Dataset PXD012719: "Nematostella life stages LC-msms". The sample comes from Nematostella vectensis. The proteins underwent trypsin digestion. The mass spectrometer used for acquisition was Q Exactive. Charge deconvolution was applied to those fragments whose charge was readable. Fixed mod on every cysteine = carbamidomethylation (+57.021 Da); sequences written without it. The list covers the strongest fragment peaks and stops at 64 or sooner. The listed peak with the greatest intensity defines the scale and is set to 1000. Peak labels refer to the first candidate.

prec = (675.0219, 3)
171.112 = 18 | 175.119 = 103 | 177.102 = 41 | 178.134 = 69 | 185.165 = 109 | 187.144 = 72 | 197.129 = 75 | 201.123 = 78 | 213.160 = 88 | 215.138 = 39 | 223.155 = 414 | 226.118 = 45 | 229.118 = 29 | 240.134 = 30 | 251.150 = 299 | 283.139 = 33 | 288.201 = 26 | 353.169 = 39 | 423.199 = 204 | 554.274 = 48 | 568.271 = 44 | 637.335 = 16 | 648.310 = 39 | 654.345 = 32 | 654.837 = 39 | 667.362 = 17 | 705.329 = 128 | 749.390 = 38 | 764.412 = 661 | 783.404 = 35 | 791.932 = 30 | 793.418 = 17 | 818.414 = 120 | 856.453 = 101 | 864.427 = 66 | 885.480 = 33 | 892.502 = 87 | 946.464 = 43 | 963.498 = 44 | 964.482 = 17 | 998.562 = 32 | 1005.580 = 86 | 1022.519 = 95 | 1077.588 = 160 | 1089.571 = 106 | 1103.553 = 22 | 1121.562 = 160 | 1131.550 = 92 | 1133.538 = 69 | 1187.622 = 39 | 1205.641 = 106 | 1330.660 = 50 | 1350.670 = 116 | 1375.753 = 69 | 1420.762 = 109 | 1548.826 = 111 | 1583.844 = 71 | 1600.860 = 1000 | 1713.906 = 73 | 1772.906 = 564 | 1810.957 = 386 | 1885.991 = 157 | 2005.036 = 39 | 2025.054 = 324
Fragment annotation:
  171.112 internal-IG
  175.119 y1+
  187.144 internal-IT-CO
  197.129 internal-IT-H2O
  215.138 internal-IT
  223.155 a2+
  226.118 internal-PQ
  251.150 b2+
  283.139 internal-PQG
  353.169 b7++
  423.199 b4+
  554.274 y4+
  648.310 b6+
  667.362 y5+
  705.329 b7+
  764.412 y6+
  791.932 y14-H2O++
  818.414 b8+
  892.502 y7+
  946.464 b9+
  1077.588 y9+
  1103.553 a11+
  1131.550 b11+
  1187.622 y10-H2O+
  1205.641 y10+
  1375.753 y12+
  1583.844 y14-NH3+
  1600.860 y14+
  1772.906 y16+
  1885.991 y17+
Match: HIGDPQGLQGQKPITFMR, 99%
Elemental formula: C89H143N27O25S
Theoretical neutral mass: 2022.0469 Da
Protein match: alanine transaminase (NEMVEDRAFT_v1g235651, A7SLG7)
Location: 60-77
Taxon: Nematostella vectensis
Neutral mass: 2022.044 Da
Order not shown by the fragments: G3-D4, P5-Q6, G10-Q11, T15-M17